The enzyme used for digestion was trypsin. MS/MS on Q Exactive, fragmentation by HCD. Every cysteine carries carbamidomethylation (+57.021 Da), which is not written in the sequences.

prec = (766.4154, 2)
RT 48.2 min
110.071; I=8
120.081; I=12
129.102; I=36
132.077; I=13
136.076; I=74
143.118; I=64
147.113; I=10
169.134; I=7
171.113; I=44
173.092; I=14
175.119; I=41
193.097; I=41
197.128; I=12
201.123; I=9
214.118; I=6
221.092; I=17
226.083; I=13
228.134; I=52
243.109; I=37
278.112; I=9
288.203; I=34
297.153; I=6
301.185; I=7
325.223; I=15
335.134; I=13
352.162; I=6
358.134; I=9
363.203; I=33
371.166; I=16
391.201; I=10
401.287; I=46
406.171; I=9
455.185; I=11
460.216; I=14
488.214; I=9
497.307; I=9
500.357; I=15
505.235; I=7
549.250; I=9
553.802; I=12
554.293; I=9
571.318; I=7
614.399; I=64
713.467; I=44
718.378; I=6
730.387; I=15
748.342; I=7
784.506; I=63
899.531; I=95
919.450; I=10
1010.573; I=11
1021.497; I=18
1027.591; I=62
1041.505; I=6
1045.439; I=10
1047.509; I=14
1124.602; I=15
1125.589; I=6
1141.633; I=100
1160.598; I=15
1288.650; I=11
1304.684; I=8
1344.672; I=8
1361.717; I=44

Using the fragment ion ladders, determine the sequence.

The precursor has m/z 766.4154 and charge 2+, which gives a neutral mass of 1530.816 Da.

y series, C-terminal residue first, counted from water plus a proton (19.018):
y1 175.119: +156.101 = R
y2 288.203: +113.084 = L/I
y3 401.287: +113.084 = L/I
y4 500.357: +99.070 = V
y5 614.399: +114.042 = N
y6 713.467: +99.068 = V
y7 784.506: +71.039 = A
y8 899.531: +115.025 = D
y9 1027.591: +128.060 = Q
y10 1141.633: +114.042 = N
y12 1361.717: +220.084 = a gap that may be G + Y (this step gives no order)
The whole peptide (MH+) lies 170.11 above the last y ion, matching a gap that may be A + V, or G + L/I (this step gives no order)

The b series goes from the N-terminus, and its starting value is a proton (1.007):
b2 171.113: +170.106 = a gap that may be A + V, or G + L/I (this step gives no order)
b3 228.134: +57.021 = G
b4 391.201: +163.067 = Y
b5 505.235: +114.034 = N

Putting the steps together: <gap 170.106>GYNQDAVNVLLR. This is not a full sequence. L is written for L/I.

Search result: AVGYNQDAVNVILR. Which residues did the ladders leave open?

The gap of 170.106 is AV, calculated 170.106.
The peptide's calculated mass is 1530.815 Da.

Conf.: very high
Fragment ions:
136.076,imm. Y
143.118,a_2
171.113,b_2
175.119,y_1
193.097,int(GY-CO)
214.118,int(VN)
221.092,int(GY)
228.134,b_3
243.109,int(NQ)
278.112,int(YN)
288.203,y_2
335.134,int(GYN)
358.134,int(NQD)
363.203,a_4
391.201,b_4
401.287,y_3
406.171,int(YNQ)
488.214,b_5-NH3
500.357,y_4
505.235,b_5
571.318,y_10++
614.399,y_5
713.467,y_6
784.506,y_7
899.531,y_8
1010.573,y_9-NH3
1027.591,y_9
1124.602,y_10-NH3
1141.633,y_10
1361.717,y_12